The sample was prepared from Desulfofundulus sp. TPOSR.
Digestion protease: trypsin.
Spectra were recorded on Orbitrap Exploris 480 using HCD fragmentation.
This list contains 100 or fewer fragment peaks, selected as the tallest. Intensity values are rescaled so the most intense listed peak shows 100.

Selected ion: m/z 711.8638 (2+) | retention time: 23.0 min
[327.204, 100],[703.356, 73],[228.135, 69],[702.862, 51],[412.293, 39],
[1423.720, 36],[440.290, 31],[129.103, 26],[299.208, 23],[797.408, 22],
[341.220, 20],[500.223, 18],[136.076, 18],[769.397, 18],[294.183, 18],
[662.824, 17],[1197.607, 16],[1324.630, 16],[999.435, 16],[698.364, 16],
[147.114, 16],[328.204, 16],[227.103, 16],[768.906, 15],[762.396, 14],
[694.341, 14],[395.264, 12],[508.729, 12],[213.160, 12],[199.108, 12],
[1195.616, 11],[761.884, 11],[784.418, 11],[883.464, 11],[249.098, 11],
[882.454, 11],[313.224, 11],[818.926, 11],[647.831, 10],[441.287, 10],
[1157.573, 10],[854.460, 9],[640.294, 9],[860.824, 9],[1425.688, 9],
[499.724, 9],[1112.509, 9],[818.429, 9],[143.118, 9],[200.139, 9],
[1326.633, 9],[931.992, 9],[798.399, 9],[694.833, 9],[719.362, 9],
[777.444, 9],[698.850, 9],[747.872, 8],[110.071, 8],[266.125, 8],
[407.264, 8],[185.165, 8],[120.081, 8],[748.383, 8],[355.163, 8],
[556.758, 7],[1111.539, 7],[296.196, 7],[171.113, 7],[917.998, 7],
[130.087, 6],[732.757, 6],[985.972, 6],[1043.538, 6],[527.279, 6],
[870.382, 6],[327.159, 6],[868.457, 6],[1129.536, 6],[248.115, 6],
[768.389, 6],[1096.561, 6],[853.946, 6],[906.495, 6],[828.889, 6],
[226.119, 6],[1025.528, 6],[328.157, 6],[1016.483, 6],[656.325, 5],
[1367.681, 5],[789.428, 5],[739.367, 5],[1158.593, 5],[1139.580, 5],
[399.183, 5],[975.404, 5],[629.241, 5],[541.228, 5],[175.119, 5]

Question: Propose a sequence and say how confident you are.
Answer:
1) QHNHEGLAELFK | 99%

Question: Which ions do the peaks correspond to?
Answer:
ion	m/z
immonium H	110.071
immonium F	120.081
y1-H2O	129.103
y1-NH3	130.087
y1	147.114
b2-H2O	248.115
b2-NH3	249.098
b2	266.125
y2	294.183
y3	407.264
b9-H2O++	499.724
b9-NH3++	500.223
b9++	508.729
b10-NH3++	556.758
b5-NH3	629.241
y11++	647.831
parent-H2O++	702.862
parent-NH3++	703.356
y7	777.444
b8-NH3	870.382
y8	906.495
b9-NH3	999.435
y9-H2O	1025.528
y9	1043.538
b10-H2O	1111.539
b10-NH3	1112.509
b10	1129.536
y10-H2O	1139.580
y10	1157.573

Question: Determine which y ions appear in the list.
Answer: y1, y2, y3, y7, y8, y9, y10 and y11.

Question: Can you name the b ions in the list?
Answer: b2, b9 and b10.

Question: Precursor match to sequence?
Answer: Calculated m/z 711.8599 implies an error of +5.5 ppm.